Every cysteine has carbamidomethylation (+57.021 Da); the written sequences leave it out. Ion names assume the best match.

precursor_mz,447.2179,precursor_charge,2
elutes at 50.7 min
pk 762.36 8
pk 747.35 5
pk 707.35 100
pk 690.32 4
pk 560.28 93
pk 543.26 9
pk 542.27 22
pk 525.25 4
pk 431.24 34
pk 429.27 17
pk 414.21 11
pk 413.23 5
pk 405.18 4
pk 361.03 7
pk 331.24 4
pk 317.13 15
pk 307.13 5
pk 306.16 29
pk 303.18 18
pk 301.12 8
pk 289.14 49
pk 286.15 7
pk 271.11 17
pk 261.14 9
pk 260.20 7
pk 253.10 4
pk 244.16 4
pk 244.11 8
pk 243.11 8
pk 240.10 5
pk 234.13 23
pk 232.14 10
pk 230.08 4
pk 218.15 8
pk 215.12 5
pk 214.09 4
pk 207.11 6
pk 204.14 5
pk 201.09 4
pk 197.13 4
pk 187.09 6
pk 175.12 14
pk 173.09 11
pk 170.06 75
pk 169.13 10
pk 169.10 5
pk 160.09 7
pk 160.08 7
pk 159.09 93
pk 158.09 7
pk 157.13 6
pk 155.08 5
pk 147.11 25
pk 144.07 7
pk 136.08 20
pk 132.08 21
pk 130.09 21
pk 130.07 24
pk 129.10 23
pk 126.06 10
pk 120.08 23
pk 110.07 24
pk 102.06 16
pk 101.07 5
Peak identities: [(101.07, "Q immonium"), (102.06, "E immonium"), (120.08, "F immonium"), (158.09, "y1-17"), (159.09, "W immonium"), (160.09, "W immonium iso1"), (175.12, "y1"), (215.12, "y2-17"), (232.14, "y2"), (286.15, "y3-17"), (303.18, "y3"), (306.16, "a2"), (405.18, "internal-FEQ"), (413.23, "y4-18"), (414.21, "y4-17"), (431.24, "y4"), (542.27, "y5-18"), (560.28, "y5"), (690.32, "y6-17"), (707.35, "y6")]
Candidates:
1. WFEQAGR, 0.99
Calculated monoisotopic mass: 892.4192 Da
Bond coverage: 6 of 6
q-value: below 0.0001
Species: Bombyx mori
Order taken from the database: none

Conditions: The sample material stems from Bombyx mori. Recorded for this sample: material: whole animal; time: egg, freshly laid (white); stage: egg. The digesting enzyme was trypsin. Precursors were fragmented using HCD; instrument: Orbitrap Exploris 480.